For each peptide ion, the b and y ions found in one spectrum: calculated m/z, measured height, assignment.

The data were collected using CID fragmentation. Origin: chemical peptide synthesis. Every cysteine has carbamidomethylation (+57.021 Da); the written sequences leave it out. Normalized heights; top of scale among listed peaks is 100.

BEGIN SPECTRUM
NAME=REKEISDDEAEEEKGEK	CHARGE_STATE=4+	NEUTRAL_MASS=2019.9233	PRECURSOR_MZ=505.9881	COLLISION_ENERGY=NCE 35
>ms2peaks
147.113|3.0 "y1"
231.140|6.0 "y4^2+"
240.457|7.0 "y6^3+"
272.148|2.0 "b4^2+"
276.155|1.0 "y2"
286.151|31.0 "b2"
286.815|10.0 "b7^3+"
295.661|16.0 "y5^2+"
307.150|2.0 "y8^3+"
325.158|1.0 "b8^3+"
328.690|17.0 "b5^2+"
333.177|22.0 "y3"
360.182|12.0 "y6^2+"
372.206|5.0 "b6^2+"
414.246|7.0 "b3"
424.703|3.0 "y7^2+"
426.849|3.0 "y11^3+"
429.719|14.0 "b7^2+"
455.860|3.0 "y12^3+"
460.222|28.0 "y8^2+"
461.272|15.0 "y4"
487.233|27.0 "b8^2+"
493.555|14.0 "y13^3+"
520.893|2.0 "b13^3+"
524.743|26.0 "y9^2+"
536.569|2.0 "y14^3+"
543.289|39.0 "b4"
551.754|21.0 "b9^2+"
563.592|1.0 "b14^3+"
579.267|4.0 "y15^3+"
582.257|25.0 "y10^2+"
582.599|22.0 "b15^3+"
587.273|24.0 "b10^2+"
590.314|16.0 "y5"
622.281|4.0 "y16^3+"
625.613|79.0 "b16^3+"
639.770|37.0 "y11^2+"
651.794|22.0 "b11^2+"
656.373|8.0 "b5"
683.286|100.0 "y12^2+"
716.315|31.0 "b12^2+"
719.357|17.0 "y6"
739.828|5.0 "y13^2+"
743.405|2.0 "b6"
780.837|20.0 "b13^2+"
844.884|3.0 "b14^2+"
848.400|8.0 "y7"
858.432|3.0 "b7"
873.395|1.0 "b15^2+"
919.437|6.0 "y8"
973.458|2.0 "b8"
END SPECTRUM

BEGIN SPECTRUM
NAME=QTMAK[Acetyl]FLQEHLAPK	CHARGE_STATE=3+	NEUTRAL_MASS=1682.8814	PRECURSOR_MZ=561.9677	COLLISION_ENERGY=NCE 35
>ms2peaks
230.114|1.0 "b2"
244.166|8.0 "y2"
283.176|2.0 "y5^2+"
315.203|5.0 "y3"
347.698|1.0 "y6^2+"
411.727|11.0 "y7^2+"
428.287|2.0 "y4"
431.728|2.0 "b7^2+"
432.191|10.0 "b4"
468.269|16.0 "y8^2+"
495.758|1.0 "b8^2+"
541.803|100.0 "y9^2+"
565.346|2.0 "y5"
626.856|42.0 "y10^2+"
628.808|1.0 "b10^2+"
662.375|25.0 "y11^2+"
685.350|1.0 "b11^2+"
694.388|6.0 "y6"
720.869|4.0 "b12^2+"
727.895|29.0 "y12^2+"
769.395|4.0 "b13^2+"
778.419|5.0 "y13^2+"
822.447|6.0 "y7"
935.531|1.0 "y8"
END SPECTRUM

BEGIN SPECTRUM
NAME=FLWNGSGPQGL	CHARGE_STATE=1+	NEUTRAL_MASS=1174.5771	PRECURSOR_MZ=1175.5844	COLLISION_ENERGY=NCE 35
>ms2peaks
414.235|27.0 "y4"
471.256|43.0 "y5"
558.288|16.0 "y6"
561.282|4.0 "b4"
615.310|56.0 "y7"
618.303|5.0 "b5"
705.336|11.0 "b6"
729.353|52.0 "y8"
762.357|15.0 "b7"
859.410|4.0 "b8"
915.432|100.0 "y9"
987.468|52.0 "b9"
1028.516|7.0 "y10"
1044.490|37.0 "b10"
END SPECTRUM

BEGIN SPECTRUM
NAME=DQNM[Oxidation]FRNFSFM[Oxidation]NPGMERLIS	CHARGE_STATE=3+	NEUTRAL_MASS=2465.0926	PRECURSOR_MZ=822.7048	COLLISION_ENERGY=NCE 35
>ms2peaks
332.218|1.0 "y3"
451.742|6.0 "y8^2+"
488.319|3.0 "y4"
505.171|3.0 "b4"
508.763|2.0 "y9^2+"
535.230|3.0 "b8^2+"
578.746|4.0 "b9^2+"
582.281|3.0 "y10^2+"
617.362|7.0 "y5"
652.240|7.0 "b5"
655.815|6.0 "y11^2+"
699.331|7.0 "y12^2+"
725.798|12.0 "b11^2+"
748.402|9.0 "y6"
772.865|14.0 "y13^2+"
782.819|22.0 "b12^2+"
805.424|21.0 "y7"
808.341|12.0 "b6"
831.345|2.0 "b13^2+"
859.856|4.0 "b14^2+"
902.476|23.0 "y8"
907.937|6.0 "y15^2+"
922.384|4.0 "b7"
925.376|10.0 "b15^2+"
981.472|6.0 "y16^2+"
989.898|6.0 "b16^2+"
1016.519|13.0 "y9"
1054.989|4.0 "y17^2+"
1067.948|10.0 "b17^2+"
1069.452|6.0 "b8"
1112.011|8.0 "y18^2+"
1124.490|100.0 "b18^2+"
1156.484|5.0 "b9"
1163.555|4.0 "y10"
1181.032|3.0 "b19^2+"
1303.552|4.0 "b10"
1310.623|2.0 "y11"
1450.588|2.0 "b11"
1564.631|2.0 "b12"
END SPECTRUM

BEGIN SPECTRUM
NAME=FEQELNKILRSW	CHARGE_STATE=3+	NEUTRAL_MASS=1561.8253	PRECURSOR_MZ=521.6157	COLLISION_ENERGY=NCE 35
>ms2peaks
277.118|24.0 "b2"
337.703|3.0 "y5^2+"
401.750|4.0 "y6^2+"
405.177|3.0 "b3"
445.224|2.0 "b7^2+"
448.230|6.0 "y3"
458.772|6.0 "y7^2+"
501.766|7.0 "b8^2+"
515.314|9.0 "y8^2+"
534.219|3.0 "b4"
561.314|33.0 "y4"
579.835|22.0 "y9^2+"
636.359|25.0 "b10^2+"
643.864|100.0 "y10^2+"
647.304|3.0 "b5"
674.398|11.0 "y5"
679.875|2.0 "b11^2+"
708.386|34.0 "y11^2+"
761.346|3.0 "b6"
889.441|5.0 "b7"
END SPECTRUM

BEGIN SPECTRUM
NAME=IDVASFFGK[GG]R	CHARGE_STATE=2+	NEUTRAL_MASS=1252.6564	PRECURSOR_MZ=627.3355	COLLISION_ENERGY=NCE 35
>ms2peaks
229.118|11.0 "b2"
328.187|23.0 "b3"
384.711|3.0 "y5^2+"
399.224|13.0 "b4"
417.257|12.0 "y2"
428.227|6.0 "y6^2+"
463.746|12.0 "y7^2+"
474.278|73.0 "y3"
486.256|10.0 "b5"
513.280|65.0 "y8^2+"
540.280|3.0 "b9^2+"
570.793|60.0 "y9^2+"
621.347|59.0 "y4"
633.324|2.0 "b6"
768.415|64.0 "y5"
780.393|12.0 "b7"
837.414|7.0 "b8"
855.447|100.0 "y6"
926.484|52.0 "y7"
1025.553|9.0 "y8"
1079.552|13.0 "b9"
1140.580|2.0 "y9"
END SPECTRUM

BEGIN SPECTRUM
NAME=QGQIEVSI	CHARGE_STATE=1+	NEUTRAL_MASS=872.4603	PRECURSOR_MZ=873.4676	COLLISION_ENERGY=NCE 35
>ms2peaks
314.146|7.7 "b3"
427.230|9.9 "b4"
447.245|3.3 "y4"
556.273|25.3 "b5"
560.329|4.4 "y5"
655.341|100.0 "b6"
688.388|4.4 "y6"
742.373|74.7 "b7"
745.409|1.1 "y7"
END SPECTRUM

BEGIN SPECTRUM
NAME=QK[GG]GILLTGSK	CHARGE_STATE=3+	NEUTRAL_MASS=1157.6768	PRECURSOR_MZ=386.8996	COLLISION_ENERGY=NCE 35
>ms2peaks
147.113|11.0 "y1"
186.106|2.0 "b2^2+"
196.611|25.0 "y4^2+"
214.616|1.0 "b3^2+"
234.145|9.0 "y2"
253.153|58.0 "y5^2+"
271.158|18.0 "b4^2+"
291.166|65.0 "y3"
309.695|44.0 "y6^2+"
327.700|84.0 "b5^2+"
366.237|7.0 "y7^2+"
371.204|17.0 "b2"
392.214|55.0 "y4"
428.225|2.0 "b3"
434.766|57.0 "b7^2+"
463.277|19.0 "b8^2+"
505.298|100.0 "y5"
506.793|28.0 "b9^2+"
541.309|25.0 "b4"
618.382|16.0 "y6"
654.393|42.0 "b5"
767.477|9.0 "b6"
END SPECTRUM

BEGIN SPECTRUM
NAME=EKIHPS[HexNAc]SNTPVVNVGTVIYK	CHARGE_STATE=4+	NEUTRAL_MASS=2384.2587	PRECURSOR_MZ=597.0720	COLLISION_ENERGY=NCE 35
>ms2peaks
186.118|7.0 "b3^2+"
310.176|3.0 "y2"
340.703|1.0 "y6^2+"
390.237|3.0 "y7^2+"
399.863|1.0 "b9^3+"
423.260|3.0 "y3"
432.214|4.0 "b10^3+"
447.258|8.0 "y8^2+"
448.230|2.0 "b6^2+"
465.237|6.0 "b11^3+"
491.746|3.0 "b7^2+"
496.792|7.0 "y9^2+"
498.260|10.0 "b12^3+"
508.288|2.0 "b4"
522.329|4.0 "y4"
536.274|15.0 "b13^3+"
546.327|4.0 "y10^2+"
548.767|3.0 "b8^2+"
569.297|100.0 "b14^3+"
588.304|70.0 "b15^3+"
621.986|1.0 "b16^3+"
623.376|5.0 "y5"
645.377|6.0 "y12^2+"
647.817|1.0 "b10^2+"
672.353|4.0 "y17^3+"
680.398|53.0 "y6"
692.704|2.0 "b18^3+"
697.352|22.0 "b11^2+"
702.398|17.0 "y13^2+"
710.048|3.0 "y18^3+"
746.886|22.0 "b12^2+"
752.746|3.0 "y19^3+"
779.466|8.0 "y7"
803.907|56.0 "b13^2+"
853.441|2.0 "b14^2+"
881.952|1.0 "b15^2+"
893.509|7.0 "y8"
895.452|1.0 "b6"
982.010|2.0 "b17^2+"
982.484|2.0 "b7"
992.578|2.0 "y9"
END SPECTRUM